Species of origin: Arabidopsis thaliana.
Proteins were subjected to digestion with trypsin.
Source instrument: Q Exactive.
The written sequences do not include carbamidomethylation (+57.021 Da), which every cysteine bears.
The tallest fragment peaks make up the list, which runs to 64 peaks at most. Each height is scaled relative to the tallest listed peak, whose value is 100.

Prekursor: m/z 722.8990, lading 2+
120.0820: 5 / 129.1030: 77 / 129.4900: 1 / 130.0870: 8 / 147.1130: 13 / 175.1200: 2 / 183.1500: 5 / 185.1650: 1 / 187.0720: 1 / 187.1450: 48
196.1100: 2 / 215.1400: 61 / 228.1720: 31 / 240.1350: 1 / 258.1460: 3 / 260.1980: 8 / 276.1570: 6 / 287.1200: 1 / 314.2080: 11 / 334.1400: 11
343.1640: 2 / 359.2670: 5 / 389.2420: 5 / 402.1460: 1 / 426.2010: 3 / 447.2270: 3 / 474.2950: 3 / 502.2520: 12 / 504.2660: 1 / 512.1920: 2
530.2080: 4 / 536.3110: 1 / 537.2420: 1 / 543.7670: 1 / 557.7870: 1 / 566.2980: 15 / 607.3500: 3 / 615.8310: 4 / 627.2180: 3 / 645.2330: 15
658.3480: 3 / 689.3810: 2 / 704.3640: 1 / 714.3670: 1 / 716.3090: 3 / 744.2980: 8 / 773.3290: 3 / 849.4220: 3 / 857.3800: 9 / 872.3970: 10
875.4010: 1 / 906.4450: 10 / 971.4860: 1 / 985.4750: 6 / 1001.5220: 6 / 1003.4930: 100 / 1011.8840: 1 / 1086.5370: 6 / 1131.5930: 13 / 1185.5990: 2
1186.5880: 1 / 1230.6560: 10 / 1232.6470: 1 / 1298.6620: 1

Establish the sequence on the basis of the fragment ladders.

Taking the precursor at m/z 722.8990 with its charge of 2+, we get a neutral mass of 1443.783 Da.

Stepping through the y ions from the C-terminus, beginning from water plus a proton (19.018):
y1 147.1130: +128.0952 = K
y2 260.1980: +113.0850 = L/I
y3 359.2670: +99.0690 = V
y4 474.2950: +115.0280 = D
y6 689.3810: +215.0860 = a gap that could be N + T, or Q + S
y7 849.4220: +160.0410 = C(+57.02)
y8 906.4450: +57.0230 = G
y9 1003.4930: +97.0480 = P
y10 1131.5930: +128.1000 = K
y11 1230.6560: +99.0630 = V
Remainder from the last y ion to MH+: 214.13 = a gap that could be L/I + T

Starting from a proton (1.007), the b series reads from the N-terminus:
b2 215.1400: +214.1327 = a gap that could be L/I + T
b3 314.2080: +99.0680 = V
b? 971.4860: +657.2780 = an open gap
b? 1185.5990: +214.1130 = a gap that could be D + V, or L/I + T
From the last b ion to the whole peptide (MH+ - H2O): 241.18 = a gap that could be K + L/I

From these steps alone: {214.1327}VKPGC{215.0860}DVLK. Each L may be isoleucine.

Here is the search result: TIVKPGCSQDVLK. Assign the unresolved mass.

Gap 214.1327 -> TI (214.132)
Gap 215.0860 -> SQ (215.091)
Total: 1443.776 Da calculated, 1443.783 Da from the precursor.

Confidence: 0.99
Peak labels:
1003.4930 → y9
129.1030 → y1-H2O
215.1400 → b2
187.1450 → a2
228.1720 → int. VK
645.2330 → int. PGCSQD
566.2980 → y10^2
147.1130 → y1
1131.5930 → y10
502.2520 → y9^2
314.2080 → b3
906.4450 → y8
1230.6560 → y11
260.1980 → y2
130.0870 → y1-NH3
985.4750 → y9-H2O
1086.5370 → b10
359.2670 → y3
530.2080 → int. PGCSQ
615.8310 → y11^2
474.2950 → y4
849.4220 → y7
1185.5990 → b11
343.1640 → int. QDV
689.3810 → y6
971.4860 → b9
1298.6620 → b12
543.7670 → b10^2
557.7870 → y10-NH3^2
402.1460 → int. PGCS